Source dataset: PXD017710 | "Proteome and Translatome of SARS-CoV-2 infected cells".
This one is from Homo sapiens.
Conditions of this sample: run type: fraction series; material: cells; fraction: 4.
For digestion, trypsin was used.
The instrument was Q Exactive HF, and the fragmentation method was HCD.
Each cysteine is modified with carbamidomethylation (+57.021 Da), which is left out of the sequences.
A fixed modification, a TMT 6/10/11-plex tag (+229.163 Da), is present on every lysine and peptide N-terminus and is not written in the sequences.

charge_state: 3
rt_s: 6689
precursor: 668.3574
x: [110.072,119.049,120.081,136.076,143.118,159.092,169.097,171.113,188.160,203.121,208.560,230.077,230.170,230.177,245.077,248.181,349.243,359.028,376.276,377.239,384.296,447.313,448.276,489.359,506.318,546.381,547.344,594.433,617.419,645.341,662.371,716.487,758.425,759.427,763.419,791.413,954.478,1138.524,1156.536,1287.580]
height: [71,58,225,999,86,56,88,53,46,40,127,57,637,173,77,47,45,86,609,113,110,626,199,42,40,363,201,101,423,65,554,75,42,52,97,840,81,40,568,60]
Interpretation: FAVDEYSDMVAVAK (very high, 99%)
Precursor mass error: +0.8 ppm
Bonds covered: 12 of 13
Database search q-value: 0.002
From protein: Ras GTPase-activating-like protein IQGAP3 (IQGAP3, Q86VI3)
Position in protein: 1263-1276
Precursor neutral mass: 2002.050 Da
Residues the ladder does not order: S7-D8
Fragment assignments: 376.276: y1 | 447.313: y2 | 546.381: y3 | 617.419: y4 | 716.487: y5 | 377.239: b1 | 448.276: b2 | 547.344: b3 | 662.371: b4 | 791.413: b5 | 954.478: b6 | 1156.536: b8 | 1287.580: b9 | 1138.524: b8-H2O | 349.243: a1 | 763.419: a5 | 143.118: internal-AV-CO | 171.113: internal-AV | 245.077: internal-DE | 120.081: immonium F | 136.076: immonium Y | 230.170: intact tag